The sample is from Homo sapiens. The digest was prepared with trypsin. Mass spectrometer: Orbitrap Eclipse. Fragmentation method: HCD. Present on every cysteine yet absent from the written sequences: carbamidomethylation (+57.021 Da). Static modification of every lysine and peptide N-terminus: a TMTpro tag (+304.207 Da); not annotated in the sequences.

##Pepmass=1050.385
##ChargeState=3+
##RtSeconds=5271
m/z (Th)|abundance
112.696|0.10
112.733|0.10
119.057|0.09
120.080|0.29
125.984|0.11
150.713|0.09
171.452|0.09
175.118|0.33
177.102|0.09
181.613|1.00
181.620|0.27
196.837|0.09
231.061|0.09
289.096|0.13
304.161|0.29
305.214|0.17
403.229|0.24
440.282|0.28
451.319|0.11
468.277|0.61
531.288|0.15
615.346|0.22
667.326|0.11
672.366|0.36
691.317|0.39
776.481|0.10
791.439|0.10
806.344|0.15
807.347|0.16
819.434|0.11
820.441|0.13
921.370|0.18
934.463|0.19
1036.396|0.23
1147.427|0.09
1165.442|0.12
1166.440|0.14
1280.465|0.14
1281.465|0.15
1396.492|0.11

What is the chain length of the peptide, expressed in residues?
Its length is 22 residues.

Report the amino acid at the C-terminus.
The residue is arginine (R).

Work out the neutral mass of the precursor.
The neutral mass is 3148.133 Da, from (m/z − 1.00728) × 3.

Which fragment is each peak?
175.118 y1, 304.161 y2, 403.229 y3, 531.288 y4, 691.317 y5, 806.344 y6, 921.370 y7, 1036.396 y8, 1165.442 y9, 1280.465 y10, 468.277 b1, 615.346 b2, 672.366 b3, 819.434 b4, 934.463 b5, 1147.427 y9-H2O, 440.282 a1, 791.439 a4, 231.061 internal DD, 289.096 internal CQ, 120.080 imm F, 305.214 whole tag, 1166.440 y9 13C, 1281.465 y10 13C

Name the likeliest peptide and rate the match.
#1 YFGFDDLS[Phospho]ES[Phospho]EDDEDDDCQVER (99%)